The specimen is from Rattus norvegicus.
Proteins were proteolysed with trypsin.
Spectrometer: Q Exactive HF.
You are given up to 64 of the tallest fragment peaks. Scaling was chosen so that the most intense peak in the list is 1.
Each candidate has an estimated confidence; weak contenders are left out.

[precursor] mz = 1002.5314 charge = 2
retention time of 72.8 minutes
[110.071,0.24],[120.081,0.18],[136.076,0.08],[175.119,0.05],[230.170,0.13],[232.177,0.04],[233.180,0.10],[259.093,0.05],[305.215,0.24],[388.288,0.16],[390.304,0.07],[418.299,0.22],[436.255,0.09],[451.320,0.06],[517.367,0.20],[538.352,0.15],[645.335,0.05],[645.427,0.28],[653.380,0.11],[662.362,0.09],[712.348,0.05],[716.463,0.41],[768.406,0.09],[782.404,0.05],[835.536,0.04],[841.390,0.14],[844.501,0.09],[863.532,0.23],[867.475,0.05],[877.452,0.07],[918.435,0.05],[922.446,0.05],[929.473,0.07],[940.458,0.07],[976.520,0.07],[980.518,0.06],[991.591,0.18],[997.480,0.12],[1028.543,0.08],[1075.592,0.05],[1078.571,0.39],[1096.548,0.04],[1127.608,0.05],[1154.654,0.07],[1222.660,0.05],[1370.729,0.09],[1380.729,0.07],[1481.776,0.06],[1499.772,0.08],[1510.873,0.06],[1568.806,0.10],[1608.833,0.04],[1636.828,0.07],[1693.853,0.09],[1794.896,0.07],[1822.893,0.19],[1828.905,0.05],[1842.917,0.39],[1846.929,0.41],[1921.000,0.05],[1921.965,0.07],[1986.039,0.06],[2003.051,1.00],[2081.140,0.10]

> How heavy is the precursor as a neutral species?
By the relation M = (m/z − 1.00728) × 2, M is 2003.048 Da.

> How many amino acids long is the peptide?
15 residues long.

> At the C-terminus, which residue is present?
Arginine, R.

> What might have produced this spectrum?
[+304.2071]-MSTGTFVVSQPLNYR [very high]

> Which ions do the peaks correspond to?
immonium F = 120.081, immonium Y = 136.076, y1+ = 175.119, cleaved tag = 305.215, b1+ = 436.255, y5-NH3+ = 645.335, y5+ = 662.362, b5+ = 782.404, y7+ = 877.452, b6+ = 929.473, y8+ = 976.520, b7+ = 1028.543, y9+ = 1075.592, b8+ = 1127.608, y10+ = 1222.660, y12+ = 1380.729, y13+ = 1481.776, y14+ = 1568.806

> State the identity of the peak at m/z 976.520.
The signal at m/z 976.520 corresponds to y8+, namely the last 8 residues (VSQPLNYR), charge 1+.

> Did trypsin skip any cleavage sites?
No missed sites.

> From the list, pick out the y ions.
y1, y5, y7, y8, y9, y10, y12, y13 and y14.